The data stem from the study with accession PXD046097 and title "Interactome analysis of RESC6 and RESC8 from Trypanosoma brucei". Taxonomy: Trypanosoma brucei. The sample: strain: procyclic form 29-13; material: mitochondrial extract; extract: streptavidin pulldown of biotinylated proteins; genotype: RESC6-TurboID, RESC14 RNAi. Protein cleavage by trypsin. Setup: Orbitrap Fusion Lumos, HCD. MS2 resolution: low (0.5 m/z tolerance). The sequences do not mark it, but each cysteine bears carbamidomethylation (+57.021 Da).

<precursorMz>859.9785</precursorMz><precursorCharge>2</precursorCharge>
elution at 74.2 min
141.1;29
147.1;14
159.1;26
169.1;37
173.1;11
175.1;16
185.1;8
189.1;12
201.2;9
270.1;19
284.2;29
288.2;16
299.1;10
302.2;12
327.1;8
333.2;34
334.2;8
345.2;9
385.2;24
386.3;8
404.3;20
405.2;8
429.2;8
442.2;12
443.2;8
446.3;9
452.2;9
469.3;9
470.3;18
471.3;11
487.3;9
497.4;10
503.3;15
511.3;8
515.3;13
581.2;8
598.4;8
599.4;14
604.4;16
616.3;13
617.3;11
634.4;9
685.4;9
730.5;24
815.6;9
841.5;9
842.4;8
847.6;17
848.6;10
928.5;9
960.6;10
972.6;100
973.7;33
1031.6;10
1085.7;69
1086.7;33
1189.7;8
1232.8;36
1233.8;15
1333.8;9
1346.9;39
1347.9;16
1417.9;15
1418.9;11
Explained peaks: y1 +R (175.1), y2 +L (288.2), y4 +QV (515.3), y6 +NT (730.5), y8 +IE (972.6), y9 +I (1085.7), y10 +F (1232.8), y11 +N (1346.9), y12 +A (1417.9), b2 +TS (189.1), b3 +L (302.2), b5 +AN (487.3), b6 +F (634.4), y4-18 (497.4), y5-18 (598.4), y5-17 (599.4), y7-18 (841.5), b3-18 (284.2), b5-18 (469.3), b5-17 (470.3), a4 (345.2), b6-18 or y5 (616.3), y8 iso1 (973.7), y9 iso1 (1086.7), y10 iso1 (1233.8), y11 iso1 (1347.9), y12 iso1 (1418.9)
Putative IDs:
  TSLANFIIENTQVLR (confident)
Calculated monoisotopic mass: 1717.9363 Da; Backbone bonds with an ion: 10 of 14; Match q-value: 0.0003; Taxon: Trypanosoma brucei; Residues the ladder does not order: T1-S2, I8-E9, N10-T11, Q12-V13